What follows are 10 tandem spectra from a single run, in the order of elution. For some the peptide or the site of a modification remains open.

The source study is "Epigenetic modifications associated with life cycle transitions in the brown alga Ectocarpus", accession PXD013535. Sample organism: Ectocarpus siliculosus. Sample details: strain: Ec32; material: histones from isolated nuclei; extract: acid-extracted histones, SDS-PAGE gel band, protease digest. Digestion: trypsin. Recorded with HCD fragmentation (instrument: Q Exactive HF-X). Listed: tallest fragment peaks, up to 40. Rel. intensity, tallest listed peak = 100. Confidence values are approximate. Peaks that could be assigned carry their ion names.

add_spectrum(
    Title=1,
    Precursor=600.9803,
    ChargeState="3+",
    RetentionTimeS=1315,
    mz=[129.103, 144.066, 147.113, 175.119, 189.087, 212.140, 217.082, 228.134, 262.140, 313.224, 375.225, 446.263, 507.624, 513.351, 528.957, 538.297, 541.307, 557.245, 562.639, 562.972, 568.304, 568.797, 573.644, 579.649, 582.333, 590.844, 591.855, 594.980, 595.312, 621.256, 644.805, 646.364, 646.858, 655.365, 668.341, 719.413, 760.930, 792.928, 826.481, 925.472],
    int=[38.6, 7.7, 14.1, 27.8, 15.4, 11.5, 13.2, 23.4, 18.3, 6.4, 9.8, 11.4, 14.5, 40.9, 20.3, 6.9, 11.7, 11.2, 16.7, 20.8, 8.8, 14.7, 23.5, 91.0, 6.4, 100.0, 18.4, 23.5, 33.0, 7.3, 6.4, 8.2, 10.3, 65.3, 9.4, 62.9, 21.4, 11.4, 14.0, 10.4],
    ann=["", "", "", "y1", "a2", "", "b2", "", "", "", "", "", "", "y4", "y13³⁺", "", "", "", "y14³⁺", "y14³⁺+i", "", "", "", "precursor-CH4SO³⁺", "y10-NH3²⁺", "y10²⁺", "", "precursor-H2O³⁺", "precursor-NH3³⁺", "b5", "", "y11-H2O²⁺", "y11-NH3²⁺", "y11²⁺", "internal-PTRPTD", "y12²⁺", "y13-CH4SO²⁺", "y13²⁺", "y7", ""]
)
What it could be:
1. DTM[Oxidation]KEPTRPTDKPLR (0.99)
Monoisotopic mass: 1799.9200 Da
Cleavages seen: 8 of 14
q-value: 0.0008
Taxon: Ectocarpus siliculosus

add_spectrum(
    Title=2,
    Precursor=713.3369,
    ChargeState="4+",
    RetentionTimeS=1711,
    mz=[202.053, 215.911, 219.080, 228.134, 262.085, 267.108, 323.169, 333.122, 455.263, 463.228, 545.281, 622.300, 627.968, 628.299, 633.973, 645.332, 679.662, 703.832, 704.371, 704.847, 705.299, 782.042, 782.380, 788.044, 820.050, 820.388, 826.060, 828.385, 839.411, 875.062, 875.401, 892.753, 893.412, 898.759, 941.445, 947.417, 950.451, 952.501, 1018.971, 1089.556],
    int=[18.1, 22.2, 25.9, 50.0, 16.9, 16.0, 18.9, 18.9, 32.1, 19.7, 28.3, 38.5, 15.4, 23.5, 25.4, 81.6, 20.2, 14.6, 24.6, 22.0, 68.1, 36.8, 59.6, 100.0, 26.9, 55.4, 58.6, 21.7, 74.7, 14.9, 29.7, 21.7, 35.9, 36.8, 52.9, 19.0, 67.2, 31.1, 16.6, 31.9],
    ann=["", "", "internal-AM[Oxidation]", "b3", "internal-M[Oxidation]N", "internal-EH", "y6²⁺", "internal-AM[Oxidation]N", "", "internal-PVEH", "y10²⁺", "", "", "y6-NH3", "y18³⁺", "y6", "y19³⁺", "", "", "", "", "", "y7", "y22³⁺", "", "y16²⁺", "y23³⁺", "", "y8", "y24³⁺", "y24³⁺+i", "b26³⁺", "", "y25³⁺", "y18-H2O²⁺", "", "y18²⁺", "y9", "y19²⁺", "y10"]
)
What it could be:
1. GVAM[Oxidation]NPVEHP[Oxidation]FGGGNHQHIGHPSTANR (0.25)
2. GVAM[Oxidation]NPVEHPFGGGNH[Oxidation]QHIGHPSTANR (0.25)
Positional isomers that this scan does not fully resolve.

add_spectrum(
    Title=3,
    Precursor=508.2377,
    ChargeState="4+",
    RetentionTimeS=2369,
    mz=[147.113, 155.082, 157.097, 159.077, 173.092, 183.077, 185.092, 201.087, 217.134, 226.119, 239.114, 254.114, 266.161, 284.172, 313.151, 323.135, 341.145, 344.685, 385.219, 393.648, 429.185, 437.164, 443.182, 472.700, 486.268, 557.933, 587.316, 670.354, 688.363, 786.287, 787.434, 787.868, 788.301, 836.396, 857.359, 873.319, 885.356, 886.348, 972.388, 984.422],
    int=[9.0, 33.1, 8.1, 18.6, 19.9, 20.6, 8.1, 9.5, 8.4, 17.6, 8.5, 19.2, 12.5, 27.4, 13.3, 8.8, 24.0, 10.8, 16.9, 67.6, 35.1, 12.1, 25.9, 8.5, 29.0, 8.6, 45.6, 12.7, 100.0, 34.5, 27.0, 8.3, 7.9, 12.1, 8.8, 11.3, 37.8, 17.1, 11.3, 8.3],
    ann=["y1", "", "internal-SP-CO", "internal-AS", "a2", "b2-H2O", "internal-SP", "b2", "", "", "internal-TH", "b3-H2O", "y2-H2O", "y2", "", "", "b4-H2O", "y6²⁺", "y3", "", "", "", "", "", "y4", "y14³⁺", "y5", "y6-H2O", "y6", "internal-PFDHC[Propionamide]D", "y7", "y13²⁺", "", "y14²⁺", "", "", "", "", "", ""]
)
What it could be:
1. EAASPFDHC[Propionamide]DVVTTTTHK (0.65)

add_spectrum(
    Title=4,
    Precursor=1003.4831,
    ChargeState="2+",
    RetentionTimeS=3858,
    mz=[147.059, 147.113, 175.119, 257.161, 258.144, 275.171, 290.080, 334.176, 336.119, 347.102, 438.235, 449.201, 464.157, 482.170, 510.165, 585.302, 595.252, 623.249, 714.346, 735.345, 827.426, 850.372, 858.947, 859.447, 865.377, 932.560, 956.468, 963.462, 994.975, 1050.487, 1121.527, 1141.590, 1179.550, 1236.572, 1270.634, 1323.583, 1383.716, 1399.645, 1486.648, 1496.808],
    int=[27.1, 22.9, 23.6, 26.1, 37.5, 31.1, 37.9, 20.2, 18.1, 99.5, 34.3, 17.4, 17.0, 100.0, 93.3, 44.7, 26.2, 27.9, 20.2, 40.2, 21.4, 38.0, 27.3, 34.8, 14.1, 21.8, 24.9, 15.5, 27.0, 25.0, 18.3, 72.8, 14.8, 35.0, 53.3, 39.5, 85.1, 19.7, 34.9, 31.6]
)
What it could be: unassigned

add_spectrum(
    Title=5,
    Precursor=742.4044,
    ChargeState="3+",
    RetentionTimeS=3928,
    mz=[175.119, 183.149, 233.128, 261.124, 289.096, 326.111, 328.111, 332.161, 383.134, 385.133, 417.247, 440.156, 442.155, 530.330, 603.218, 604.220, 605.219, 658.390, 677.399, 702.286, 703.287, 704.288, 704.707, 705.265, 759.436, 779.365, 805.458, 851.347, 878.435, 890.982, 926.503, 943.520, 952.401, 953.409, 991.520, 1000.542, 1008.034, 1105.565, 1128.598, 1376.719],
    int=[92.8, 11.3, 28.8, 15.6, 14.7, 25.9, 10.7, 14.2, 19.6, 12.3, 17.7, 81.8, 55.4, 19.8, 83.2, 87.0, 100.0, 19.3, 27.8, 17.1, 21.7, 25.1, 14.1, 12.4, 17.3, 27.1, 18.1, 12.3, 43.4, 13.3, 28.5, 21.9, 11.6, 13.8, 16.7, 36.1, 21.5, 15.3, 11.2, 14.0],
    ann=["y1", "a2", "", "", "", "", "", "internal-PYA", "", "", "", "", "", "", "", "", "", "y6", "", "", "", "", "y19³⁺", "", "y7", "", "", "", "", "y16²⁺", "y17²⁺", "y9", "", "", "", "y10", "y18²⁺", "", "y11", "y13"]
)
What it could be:
1. IPYAYLKTFQGP[Oxidation]ATGVVVER (0.75)

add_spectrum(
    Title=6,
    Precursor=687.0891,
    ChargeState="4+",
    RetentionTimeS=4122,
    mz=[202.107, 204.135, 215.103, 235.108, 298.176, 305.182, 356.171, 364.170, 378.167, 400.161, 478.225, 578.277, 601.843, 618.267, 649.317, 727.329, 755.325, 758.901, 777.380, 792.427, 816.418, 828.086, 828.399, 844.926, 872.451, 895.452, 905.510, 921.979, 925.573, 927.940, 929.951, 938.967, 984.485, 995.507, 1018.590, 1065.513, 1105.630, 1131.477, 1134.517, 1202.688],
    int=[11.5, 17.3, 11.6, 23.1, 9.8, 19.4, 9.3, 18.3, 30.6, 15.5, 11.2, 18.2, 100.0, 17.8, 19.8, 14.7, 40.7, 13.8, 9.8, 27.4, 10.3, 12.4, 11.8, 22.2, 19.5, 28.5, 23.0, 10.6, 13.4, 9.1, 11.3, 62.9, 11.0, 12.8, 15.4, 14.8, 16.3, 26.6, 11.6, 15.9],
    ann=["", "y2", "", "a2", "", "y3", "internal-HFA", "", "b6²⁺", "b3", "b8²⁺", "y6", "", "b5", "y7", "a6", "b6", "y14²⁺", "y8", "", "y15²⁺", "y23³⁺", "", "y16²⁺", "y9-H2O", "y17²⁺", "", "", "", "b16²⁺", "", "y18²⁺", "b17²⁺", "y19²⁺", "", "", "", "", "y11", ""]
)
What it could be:
1. DFHFAHISTGDLLRDEIQAGSETGK at M+1 (0.99)
Monoisotopic mass: 2743.3202 Da
Cleavages seen: 16 of 24
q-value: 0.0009
Taxon: Ectocarpus siliculosus

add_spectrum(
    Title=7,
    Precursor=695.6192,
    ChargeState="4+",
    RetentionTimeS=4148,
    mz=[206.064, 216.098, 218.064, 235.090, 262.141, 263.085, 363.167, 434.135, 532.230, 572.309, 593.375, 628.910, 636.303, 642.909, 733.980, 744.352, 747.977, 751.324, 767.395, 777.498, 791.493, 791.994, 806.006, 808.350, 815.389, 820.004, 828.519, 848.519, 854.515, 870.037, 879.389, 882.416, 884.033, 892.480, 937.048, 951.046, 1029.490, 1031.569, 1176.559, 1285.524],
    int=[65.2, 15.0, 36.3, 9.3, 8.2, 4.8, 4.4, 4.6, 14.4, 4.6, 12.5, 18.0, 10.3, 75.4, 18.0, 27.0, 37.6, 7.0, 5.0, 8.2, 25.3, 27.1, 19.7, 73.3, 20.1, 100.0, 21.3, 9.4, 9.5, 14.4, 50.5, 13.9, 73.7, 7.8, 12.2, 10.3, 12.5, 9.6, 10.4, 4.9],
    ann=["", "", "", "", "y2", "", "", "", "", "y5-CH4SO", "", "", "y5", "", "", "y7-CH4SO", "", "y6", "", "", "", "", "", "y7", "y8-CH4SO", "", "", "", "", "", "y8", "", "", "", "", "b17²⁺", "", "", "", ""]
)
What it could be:
1. KVGYKPAKIPFVPISGW[Dioxidation]AGDNM[Oxidation]IDK (0.30)

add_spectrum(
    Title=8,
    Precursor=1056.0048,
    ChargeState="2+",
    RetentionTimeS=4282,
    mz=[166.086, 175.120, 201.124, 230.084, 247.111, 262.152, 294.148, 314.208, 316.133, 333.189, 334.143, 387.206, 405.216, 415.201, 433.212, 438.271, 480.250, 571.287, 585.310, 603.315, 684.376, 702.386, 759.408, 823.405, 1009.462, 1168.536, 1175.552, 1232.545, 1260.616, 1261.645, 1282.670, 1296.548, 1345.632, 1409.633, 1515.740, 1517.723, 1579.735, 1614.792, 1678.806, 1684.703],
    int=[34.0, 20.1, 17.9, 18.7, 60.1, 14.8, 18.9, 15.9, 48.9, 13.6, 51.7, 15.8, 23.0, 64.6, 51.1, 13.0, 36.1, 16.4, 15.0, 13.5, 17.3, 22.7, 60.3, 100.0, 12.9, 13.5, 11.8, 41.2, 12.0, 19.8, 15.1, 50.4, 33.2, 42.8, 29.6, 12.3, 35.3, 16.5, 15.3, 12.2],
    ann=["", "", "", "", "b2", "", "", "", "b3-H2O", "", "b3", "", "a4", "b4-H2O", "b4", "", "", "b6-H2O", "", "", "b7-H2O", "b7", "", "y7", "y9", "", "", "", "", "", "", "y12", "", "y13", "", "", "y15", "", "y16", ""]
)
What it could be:
1. VM[Oxidation]SVVGILGDDADPM[Dioxidation]VSVMK (0.20)
2. VM[Oxidation]SVVGILGDDADPMVSVM[Dioxidation]K (0.20)
Positional isomers that this scan does not fully resolve.

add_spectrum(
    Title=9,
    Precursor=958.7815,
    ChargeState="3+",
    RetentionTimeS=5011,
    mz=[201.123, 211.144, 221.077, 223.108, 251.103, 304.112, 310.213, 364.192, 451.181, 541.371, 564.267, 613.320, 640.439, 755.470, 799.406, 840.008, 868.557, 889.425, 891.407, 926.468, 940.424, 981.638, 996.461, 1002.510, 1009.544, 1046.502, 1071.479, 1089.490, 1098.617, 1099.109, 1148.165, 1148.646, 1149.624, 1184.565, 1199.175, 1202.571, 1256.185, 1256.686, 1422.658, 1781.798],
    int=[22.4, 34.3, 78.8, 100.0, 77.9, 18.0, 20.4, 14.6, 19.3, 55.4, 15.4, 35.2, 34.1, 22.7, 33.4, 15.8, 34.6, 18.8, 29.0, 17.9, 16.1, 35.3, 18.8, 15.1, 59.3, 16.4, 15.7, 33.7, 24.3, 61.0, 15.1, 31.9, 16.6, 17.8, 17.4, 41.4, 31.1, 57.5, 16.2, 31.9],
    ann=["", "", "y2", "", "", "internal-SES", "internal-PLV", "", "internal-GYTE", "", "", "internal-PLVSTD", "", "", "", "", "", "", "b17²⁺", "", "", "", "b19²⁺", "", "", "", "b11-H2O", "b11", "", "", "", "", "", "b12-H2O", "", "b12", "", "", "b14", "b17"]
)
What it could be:
1. EASESGPM[Oxidation]KGVIGYTEEPLVSTDFISD (0.55)

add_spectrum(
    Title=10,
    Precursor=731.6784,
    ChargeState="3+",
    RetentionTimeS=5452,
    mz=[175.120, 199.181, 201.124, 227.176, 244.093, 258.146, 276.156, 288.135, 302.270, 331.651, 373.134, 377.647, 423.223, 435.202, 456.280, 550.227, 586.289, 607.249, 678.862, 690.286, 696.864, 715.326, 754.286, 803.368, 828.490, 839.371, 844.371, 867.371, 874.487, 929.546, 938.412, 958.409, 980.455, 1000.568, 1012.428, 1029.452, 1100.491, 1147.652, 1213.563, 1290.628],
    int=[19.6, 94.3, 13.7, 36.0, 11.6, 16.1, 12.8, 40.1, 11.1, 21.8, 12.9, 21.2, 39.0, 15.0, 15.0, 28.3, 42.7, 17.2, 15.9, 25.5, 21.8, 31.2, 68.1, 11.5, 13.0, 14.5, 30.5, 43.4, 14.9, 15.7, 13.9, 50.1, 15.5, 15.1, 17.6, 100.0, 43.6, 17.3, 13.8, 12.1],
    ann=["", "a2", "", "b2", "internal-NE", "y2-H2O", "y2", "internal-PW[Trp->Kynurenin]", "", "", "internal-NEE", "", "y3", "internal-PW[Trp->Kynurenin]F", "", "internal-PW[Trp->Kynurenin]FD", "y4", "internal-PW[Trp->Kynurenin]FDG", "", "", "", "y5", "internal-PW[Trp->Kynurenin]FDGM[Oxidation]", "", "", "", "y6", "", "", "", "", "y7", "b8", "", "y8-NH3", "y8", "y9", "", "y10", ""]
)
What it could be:
1. LLPW[Trp->Kynurenin]FDGM[Oxidation]LAANEEYFEK (0.75)
2. LLP[Oxidation]W[Trp->Kynurenin]FDGMLAANEEYFEK (0.05)
Positional isomers that this scan does not fully resolve.
Taxon: Ectocarpus siliculosus